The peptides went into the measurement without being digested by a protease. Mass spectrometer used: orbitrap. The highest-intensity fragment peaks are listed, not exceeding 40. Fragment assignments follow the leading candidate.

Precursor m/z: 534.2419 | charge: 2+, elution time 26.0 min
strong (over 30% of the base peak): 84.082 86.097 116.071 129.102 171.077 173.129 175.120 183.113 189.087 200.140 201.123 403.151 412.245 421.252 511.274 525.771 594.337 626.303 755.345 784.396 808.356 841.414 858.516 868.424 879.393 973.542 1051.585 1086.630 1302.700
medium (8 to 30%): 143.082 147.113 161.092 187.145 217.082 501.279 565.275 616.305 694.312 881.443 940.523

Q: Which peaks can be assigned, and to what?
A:
y1 +R: 175.120
y4 +ENF: 565.275
y5 +E: 694.312
y6 +N: 808.356
y7 +A: 879.393
b2 +ST: 189.087
b2-H2O: 171.077
a2: 161.092

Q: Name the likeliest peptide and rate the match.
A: STANEENFR
How sure: near certain, 99%

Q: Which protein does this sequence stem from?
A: Tensin-1 (TNS1, Q9HBL0), residues 154 to 162.